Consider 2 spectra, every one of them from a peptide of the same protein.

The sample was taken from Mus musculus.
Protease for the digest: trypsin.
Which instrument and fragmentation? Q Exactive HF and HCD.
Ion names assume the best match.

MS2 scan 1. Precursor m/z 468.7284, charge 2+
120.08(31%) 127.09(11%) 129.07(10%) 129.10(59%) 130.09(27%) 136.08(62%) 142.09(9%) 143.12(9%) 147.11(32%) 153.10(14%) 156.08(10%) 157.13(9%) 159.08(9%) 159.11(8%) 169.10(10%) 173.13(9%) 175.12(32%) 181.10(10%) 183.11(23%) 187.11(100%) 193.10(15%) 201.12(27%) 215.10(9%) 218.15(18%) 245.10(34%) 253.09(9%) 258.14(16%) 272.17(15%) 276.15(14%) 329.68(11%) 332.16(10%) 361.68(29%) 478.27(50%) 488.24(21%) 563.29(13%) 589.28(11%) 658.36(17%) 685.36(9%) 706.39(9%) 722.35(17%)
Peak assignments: y1-H2O 129.10, y1-NH3 130.09, imm Y 136.08, y1 147.11, a2 187.11, y2-NH3 201.12, b2 215.10, y2 218.15, internal-PM[Oxidation] 245.10, y6-CH4SO^2+ 329.68, internal-PYA 332.16, y6^2+ 361.68, y4 478.27, y6-CH4SO 658.36, y6 722.35
Proposed peptide: DVPM[Oxidation]PYAK (98%)

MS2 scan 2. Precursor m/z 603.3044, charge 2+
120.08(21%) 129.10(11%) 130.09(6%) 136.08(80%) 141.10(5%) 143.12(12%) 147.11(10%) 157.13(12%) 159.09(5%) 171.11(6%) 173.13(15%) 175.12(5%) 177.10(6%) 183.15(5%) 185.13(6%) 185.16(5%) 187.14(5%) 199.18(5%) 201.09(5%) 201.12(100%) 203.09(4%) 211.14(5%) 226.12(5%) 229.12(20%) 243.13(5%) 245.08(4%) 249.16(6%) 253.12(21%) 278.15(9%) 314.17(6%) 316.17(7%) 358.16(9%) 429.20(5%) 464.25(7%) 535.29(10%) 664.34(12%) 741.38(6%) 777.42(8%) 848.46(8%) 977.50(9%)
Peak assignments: y1-H2O 129.10, y1-NH3 130.09, y1 147.11, internal-AI-CO 157.13, internal-AI 185.13, internal-EA 201.09, a2 201.12, b2 229.12, internal-IE 243.13, y2 278.15, internal-IEA 314.17, b3 358.16, b4 429.20, y4 464.25, y5 535.29, y6 664.34, y7 777.42, y8 848.46, y9 977.50
Proposed peptide: DIEAIEASVMK (90%)

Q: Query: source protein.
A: Pyruvate dehydrogenase E1 component subunit beta, mitochondrial (Pdhb, Q9D051).

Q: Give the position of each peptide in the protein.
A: DIEAIEASVMK (275-285), DVPMPYAK (329-336).

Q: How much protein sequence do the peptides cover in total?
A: 19 out of 359 residues (5%).